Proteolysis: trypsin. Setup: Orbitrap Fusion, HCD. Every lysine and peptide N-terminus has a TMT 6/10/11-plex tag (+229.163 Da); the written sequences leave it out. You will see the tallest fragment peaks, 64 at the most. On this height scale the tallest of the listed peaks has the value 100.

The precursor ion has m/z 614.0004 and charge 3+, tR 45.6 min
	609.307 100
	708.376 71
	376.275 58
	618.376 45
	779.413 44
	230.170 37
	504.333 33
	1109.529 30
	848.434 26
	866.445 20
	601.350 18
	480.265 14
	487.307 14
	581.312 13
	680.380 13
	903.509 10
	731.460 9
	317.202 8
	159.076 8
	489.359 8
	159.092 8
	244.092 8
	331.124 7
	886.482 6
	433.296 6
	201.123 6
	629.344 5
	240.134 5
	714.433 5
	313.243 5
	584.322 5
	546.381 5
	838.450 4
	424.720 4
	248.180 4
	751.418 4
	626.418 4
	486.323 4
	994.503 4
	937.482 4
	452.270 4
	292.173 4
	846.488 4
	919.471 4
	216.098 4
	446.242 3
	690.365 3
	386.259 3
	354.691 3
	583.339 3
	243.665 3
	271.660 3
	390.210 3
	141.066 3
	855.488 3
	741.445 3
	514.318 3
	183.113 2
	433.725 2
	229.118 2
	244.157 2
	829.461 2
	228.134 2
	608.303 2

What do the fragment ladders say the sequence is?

Precursor: m/z 614.0004; charge: 3+; neutral mass: 1838.979 Da.

From a start of water plus a proton (19.018), the y ions read from the C-terminal end:
y1 376.275: +357.257 = K(+229.16)
y2 504.333: +128.058 = Q
y3 618.376: +114.043 = N
y4 731.460: +113.084 = L/I
y5 846.488: +115.028 = D
y6 903.509: +57.021 = G
Last y ion to whole peptide (MH+): 936.48 = a gap that this step does not resolve

b-ion series, N-terminus onward, starting at 1.007 (a proton):
b1 317.202: +316.195 = S with the terminal +229.16
b2 480.265: +163.063 = Y
b3 609.307: +129.042 = E
b4 708.376: +99.069 = V
b5 779.413: +71.037 = A
b6 866.445: +87.032 = S
b7 937.482: +71.037 = A
b8 994.503: +57.021 = G
b9 1109.529: +115.026 = D

The match is the peptide SYEVASAGDLNQK. Its calculated mass is 1838.978 Da. Note that the steps do not separate L from I.

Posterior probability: 99%
Assigned peaks:
ion	m/z
int. AS-H2O	141.07
int. AS	159.08
int. EV-CO	201.12
int. SAG	216.10
int. LN	228.13
int. EV	229.12
tag ion	230.17
int. AGD	244.09
y2-NH3++	244.16
b1	317.20
int. SAGD	331.12
y1	376.28
a2	452.27
b2	480.27
y2-H2O	486.32
y2-NH3	487.31
y2	504.33
a3	581.31
y3-NH3	601.35
b3	609.31
y3	618.38
a4	680.38
b4-H2O	690.37
b4	708.38
y4-NH3	714.43
y4	731.46
a5	751.42
b5	779.41
y5-NH3	829.46
a6	838.45
y5	846.49
b6-H2O	848.43
b6	866.45
y6-NH3	886.48
y6	903.51
b7-H2O	919.47
b7	937.48
b8	994.50
b9	1109.53